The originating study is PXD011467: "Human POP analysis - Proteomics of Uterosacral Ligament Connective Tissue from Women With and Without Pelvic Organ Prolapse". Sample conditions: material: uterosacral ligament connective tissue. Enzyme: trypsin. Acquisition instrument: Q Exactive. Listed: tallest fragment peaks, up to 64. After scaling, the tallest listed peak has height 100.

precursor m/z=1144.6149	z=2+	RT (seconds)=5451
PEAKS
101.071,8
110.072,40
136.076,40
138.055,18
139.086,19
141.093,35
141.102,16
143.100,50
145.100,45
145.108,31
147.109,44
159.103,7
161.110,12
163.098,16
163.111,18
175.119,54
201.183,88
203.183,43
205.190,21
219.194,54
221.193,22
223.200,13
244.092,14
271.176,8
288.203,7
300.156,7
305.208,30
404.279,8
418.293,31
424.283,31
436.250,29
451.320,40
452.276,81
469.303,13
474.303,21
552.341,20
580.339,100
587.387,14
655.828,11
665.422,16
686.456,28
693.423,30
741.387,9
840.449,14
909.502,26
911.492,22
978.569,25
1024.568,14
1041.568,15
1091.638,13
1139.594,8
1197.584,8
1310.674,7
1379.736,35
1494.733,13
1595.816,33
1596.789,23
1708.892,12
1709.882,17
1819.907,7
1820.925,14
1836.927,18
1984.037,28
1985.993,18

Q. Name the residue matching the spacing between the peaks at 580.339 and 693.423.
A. For a gap of 113.084, the match is leucine or isoleucine (L/I), with residue mass 113.084.

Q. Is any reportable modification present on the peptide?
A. Yes (an iTRAQ 8-plex tag on the N-terminus and carbamidomethylation on C6).

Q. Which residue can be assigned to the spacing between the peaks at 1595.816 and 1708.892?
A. The gap equals 113.076 and corresponds to leucine or isoleucine (L/I), which has a residue mass of 113.084.

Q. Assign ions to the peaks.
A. 101.071 immonium Q, 136.076 immonium Y, 175.119 y1, 271.176 y2-17, 288.203 y2, 424.283 a1, 452.276 b1, 474.303 y4, 552.341 a2, 580.339 b2, 587.387 y5, 665.422 a3, 686.456 y6, 693.423 b3, 909.502 b5, 978.569 y8, 1091.638 y9, 1197.584 b7, 1310.674 b8, 1379.736 y11, 1595.816 y13, 1708.892 y14, 1709.882 y14+i, 1819.907 y15-17, 1820.925 y15-17+i, 1836.927 y15

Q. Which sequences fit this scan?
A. [+304.2054]-FQLTDC[+57.0215]QIYEVLSVIR [very high, 99%]

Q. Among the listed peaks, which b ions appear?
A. b1, b2, b3, b5, b7 and b8.

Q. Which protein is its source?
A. Dihydropyrimidinase-related protein 2 (DPYSL2, Q16555), residues 174 to 189.

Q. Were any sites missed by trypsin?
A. There are none.

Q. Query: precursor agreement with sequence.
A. The theoretical value, m/z 1144.6167, yields a relative error of -1.6 ppm.